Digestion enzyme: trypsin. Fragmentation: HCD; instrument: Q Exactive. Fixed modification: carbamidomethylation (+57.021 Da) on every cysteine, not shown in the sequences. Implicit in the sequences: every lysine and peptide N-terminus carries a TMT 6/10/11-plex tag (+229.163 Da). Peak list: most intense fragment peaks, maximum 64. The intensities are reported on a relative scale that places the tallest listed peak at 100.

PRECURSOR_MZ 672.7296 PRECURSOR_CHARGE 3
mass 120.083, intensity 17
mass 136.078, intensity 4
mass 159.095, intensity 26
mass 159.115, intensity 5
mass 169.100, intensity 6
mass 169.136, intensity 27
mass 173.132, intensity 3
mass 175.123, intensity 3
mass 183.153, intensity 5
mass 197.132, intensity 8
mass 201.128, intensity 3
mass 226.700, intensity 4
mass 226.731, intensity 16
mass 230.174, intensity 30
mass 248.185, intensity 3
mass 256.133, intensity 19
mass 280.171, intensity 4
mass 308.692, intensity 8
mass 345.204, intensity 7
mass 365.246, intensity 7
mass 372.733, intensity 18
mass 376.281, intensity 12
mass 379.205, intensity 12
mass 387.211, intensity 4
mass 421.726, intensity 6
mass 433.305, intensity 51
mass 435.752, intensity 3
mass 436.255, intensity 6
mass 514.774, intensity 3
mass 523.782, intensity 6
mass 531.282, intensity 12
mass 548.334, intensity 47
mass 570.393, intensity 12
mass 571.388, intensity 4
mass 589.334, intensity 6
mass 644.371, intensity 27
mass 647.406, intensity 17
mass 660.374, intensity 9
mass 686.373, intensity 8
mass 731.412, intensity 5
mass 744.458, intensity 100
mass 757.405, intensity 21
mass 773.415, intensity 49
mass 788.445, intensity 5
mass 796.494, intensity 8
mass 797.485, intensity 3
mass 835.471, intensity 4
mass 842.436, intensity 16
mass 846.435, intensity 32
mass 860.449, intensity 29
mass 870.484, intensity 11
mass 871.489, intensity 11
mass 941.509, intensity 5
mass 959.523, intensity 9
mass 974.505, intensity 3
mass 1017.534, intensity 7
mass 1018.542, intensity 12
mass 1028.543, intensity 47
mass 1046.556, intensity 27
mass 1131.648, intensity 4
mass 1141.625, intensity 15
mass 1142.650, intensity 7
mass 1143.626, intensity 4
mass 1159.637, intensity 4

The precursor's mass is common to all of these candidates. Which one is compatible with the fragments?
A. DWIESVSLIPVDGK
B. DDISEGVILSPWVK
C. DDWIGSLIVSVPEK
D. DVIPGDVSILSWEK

Option A: DWIESVSLIPVDGK.

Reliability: 99%
Marked peaks:
| m/z | ion |
|---|---|
| 159.095 | imm(W) |
| 169.136 | int PV-CO |
| 173.132 | int SL-CO |
| 197.132 | int PV |
| 201.128 | int SL |
| 230.174 | intact tag |
| 345.204 | b1 |
| 372.733 | y5++ |
| 376.281 | y1 |
| 433.305 | y2 |
| 531.282 | b2 |
| 548.334 | y3 |
| 644.371 | b3 |
| 647.406 | y4 |
| 744.458 | y5 |
| 773.415 | b4 |
| 842.436 | b5-H2O |
| 860.449 | b5 |
| 941.509 | b6-H2O |
| 959.523 | b6 |
| 1028.543 | b7-H2O |
| 1046.556 | b7 |
| 1131.648 | a8 |
| 1141.625 | b8-H2O |
| 1159.637 | b8 |